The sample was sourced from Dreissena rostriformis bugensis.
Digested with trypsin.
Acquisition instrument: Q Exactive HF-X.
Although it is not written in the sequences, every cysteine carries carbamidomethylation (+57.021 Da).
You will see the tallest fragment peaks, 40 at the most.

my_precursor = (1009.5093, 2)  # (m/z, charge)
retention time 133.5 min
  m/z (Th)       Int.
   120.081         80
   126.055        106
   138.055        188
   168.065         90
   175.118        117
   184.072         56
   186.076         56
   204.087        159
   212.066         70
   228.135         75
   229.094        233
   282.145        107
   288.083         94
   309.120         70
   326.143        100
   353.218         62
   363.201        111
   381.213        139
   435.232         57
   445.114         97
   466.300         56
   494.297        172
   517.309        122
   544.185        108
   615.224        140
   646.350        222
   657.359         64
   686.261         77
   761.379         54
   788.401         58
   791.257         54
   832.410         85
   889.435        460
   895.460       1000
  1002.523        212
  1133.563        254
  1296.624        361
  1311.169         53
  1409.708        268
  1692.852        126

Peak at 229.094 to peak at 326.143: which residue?
gap=97.049; residue=proline (P); residue mass=97.053

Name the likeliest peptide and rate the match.
NNPPSVLYMLGADEGALTR (near certain)

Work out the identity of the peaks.
y1 at 175.118, y5 at 517.309, y6 at 646.350, y7 at 761.379, y8 at 832.410, y9 at 889.435, y10 at 1002.523, y11 at 1133.563, y12 at 1296.624, y13 at 1409.708, y16 at 1692.852, y17++ at 895.460, b2 at 229.094, b3 at 326.143, b2-NH3 at 212.066, b3-NH3 at 309.120, int. PPS at 282.145, int. PPSV at 381.213, int. PPSVL at 494.297, int. PPSVLY at 657.359

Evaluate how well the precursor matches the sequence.
The mass error is +5.0 ppm, as the calculated m/z is 1009.5042.

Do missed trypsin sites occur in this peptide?
Zero.